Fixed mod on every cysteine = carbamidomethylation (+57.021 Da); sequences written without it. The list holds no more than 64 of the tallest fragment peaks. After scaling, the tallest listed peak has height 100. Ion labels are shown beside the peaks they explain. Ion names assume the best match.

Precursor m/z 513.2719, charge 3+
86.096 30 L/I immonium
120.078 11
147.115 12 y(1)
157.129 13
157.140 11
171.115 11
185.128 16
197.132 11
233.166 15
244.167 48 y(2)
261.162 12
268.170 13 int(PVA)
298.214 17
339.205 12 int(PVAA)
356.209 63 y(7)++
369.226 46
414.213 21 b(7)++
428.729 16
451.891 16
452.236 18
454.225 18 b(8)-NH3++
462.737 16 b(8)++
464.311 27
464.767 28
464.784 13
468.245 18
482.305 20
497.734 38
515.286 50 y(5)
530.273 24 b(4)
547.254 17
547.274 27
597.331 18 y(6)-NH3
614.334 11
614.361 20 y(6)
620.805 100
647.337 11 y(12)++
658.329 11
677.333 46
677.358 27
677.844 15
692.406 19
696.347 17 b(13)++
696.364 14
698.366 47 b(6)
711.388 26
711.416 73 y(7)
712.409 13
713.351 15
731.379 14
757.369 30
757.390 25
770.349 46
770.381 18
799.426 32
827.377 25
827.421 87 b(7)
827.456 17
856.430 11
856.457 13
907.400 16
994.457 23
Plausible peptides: {"MLREPAEPVAAEPK": "99%"}
PTMs: none | Formula: C67H112N18O21S | Calculated monoisotopic mass: 1536.7970 Da | Share of listed intensity explained: 38% | Cleavages seen: 8 of 13 | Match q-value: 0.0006 | Species: Homo sapiens

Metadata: Origin (species): Homo sapiens. Deep one-shot shotgun proteome profiling of an adult human dermal fibroblast cell line using a two-meter monolithic silica C18 capillary column without prefractionation. Triplicate measurements were merged to build a customised protein database for a project on iPS cells. Proteins were proteolysed with trypsin. Instrument: TripleTOF 5600.